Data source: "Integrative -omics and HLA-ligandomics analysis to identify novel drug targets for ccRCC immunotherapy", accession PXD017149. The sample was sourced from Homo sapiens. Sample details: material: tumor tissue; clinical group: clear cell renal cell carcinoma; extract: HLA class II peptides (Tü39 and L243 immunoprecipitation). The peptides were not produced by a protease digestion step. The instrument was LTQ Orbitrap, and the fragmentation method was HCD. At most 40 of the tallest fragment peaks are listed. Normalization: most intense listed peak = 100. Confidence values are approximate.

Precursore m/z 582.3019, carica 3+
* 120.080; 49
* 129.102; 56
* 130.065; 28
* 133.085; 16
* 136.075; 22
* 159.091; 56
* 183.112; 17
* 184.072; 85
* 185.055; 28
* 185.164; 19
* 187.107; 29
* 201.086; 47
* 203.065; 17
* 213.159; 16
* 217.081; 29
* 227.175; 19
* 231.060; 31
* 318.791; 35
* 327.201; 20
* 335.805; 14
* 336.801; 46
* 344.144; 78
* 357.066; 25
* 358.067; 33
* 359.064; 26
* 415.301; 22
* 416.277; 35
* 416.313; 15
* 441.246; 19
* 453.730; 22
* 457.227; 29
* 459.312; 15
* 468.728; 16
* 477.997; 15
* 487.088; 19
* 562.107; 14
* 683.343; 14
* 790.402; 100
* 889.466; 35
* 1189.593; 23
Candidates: {"DDIIVNWVNRTLSEA": "90%"}
PTMs: none
Molecular formula: C76H121N21O26
Calculated monoisotopic mass: 1743.8792 Da
Error: +2.7 ppm
Matched intensity: 35%
Cleavages seen: 6 of 14
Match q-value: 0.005
Species: Homo sapiens
Measured neutral mass: 1743.884 Da
Order not fixed by the main ion series: N6-W7, N9-A15
Explained peaks: 159.091 is imm. W | 201.086 is y2-H2O | 203.065 is a2 | 231.060 is b2 | 327.201 is internal IVN | 344.144 is b3 | 457.227 is b4 | 790.402 is y7 | 889.466 is y8 | 1189.593 is y10